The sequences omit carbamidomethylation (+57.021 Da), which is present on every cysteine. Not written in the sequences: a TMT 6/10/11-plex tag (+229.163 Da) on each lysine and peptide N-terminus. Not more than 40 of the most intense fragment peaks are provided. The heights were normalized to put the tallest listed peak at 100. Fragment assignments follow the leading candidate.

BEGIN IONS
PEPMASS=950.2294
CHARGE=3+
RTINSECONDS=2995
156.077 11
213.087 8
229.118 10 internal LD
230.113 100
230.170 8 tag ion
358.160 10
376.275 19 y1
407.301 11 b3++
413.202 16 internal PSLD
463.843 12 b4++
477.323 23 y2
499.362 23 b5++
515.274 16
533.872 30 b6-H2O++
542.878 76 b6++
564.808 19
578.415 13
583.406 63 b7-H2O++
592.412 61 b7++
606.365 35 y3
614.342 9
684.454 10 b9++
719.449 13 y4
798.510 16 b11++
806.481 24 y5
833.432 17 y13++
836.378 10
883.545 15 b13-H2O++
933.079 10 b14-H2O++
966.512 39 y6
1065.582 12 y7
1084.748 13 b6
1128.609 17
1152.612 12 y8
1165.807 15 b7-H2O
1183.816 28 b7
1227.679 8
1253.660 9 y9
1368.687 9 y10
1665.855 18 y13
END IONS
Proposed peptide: KLIIASVPSLDTSVCSIETK (moderate); or KLIIASVPSLDTSVCSLETK (very weak)

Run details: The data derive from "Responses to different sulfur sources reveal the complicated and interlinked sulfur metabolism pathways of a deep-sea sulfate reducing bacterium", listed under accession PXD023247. Sample origin: Oceanidesulfovibrio marinus. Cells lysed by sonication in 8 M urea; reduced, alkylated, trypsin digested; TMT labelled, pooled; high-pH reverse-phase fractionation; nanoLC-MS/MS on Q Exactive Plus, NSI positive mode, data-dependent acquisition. Recorded for this sample: run type: fraction series; strain: CS1; material: cells. Proteolysis was carried out with trypsin. Run on Q Exactive Plus, fragmented with HCD.